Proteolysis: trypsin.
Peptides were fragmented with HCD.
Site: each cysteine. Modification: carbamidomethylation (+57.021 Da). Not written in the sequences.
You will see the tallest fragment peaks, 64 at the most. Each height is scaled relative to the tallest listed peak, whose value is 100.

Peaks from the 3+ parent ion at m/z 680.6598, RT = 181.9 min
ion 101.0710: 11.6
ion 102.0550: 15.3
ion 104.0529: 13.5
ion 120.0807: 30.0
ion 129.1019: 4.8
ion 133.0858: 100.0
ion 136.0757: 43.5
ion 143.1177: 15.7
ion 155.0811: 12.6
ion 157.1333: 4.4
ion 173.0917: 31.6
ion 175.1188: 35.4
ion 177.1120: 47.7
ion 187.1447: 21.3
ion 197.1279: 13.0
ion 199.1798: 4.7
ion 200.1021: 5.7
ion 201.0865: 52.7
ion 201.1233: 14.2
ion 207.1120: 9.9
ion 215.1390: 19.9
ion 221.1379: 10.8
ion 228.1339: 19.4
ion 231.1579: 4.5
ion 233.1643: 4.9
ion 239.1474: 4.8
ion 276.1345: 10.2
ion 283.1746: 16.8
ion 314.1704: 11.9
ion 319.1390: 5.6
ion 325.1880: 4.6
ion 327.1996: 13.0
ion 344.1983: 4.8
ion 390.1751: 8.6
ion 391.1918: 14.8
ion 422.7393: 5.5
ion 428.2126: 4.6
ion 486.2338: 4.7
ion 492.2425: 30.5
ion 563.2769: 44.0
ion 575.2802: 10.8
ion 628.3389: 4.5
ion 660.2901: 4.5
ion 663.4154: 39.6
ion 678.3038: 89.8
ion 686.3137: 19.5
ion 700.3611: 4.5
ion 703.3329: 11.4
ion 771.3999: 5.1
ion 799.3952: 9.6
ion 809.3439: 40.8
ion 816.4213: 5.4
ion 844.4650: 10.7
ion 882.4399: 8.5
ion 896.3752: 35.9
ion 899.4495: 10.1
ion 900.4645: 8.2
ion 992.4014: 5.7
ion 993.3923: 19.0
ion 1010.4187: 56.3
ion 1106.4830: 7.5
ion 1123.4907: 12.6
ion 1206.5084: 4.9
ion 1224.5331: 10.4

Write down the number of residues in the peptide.
19 residues long.

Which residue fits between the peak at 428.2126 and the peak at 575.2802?
The spacing comes out at 147.0676. That corresponds to phenylalanine (F), residue mass 147.0684.

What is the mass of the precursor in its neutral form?
2038.958 Da, from (m/z − 1.00728) × 3.

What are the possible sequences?
#1 AELNFGAITLNSMDATSER | confident

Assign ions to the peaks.
y1 at 175.1188, y3 at 391.1918, y4 at 492.2425, y5 at 563.2769, y6 at 678.3038, y7 at 809.3439, y8 at 896.3752, y9 at 1010.4187, b2 at 201.0865, b3 at 314.1704, b4 at 428.2126, b5 at 575.2802, b7 at 703.3329, b8 at 816.4213, y6-H2O at 660.2901, y9-H2O at 992.4014, y9-NH3 at 993.3923, y10-NH3 at 1106.4830, b7-NH3 at 686.3137, b8-NH3 at 799.3952, a2 at 173.0917, int. IT-CO at 187.1447, int. IT-H2O at 197.1279, int. IT at 215.1390, int. LN at 228.1339, int. FGA at 276.1345, int. NFG at 319.1390, int. NFGA at 390.1751, E immonium at 102.0550, M immonium at 104.0529, F immonium at 120.0807

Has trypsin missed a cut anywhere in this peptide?
None were missed.

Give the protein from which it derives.
Argininosuccinate lyase (ASL, P04424), residues 218 to 236.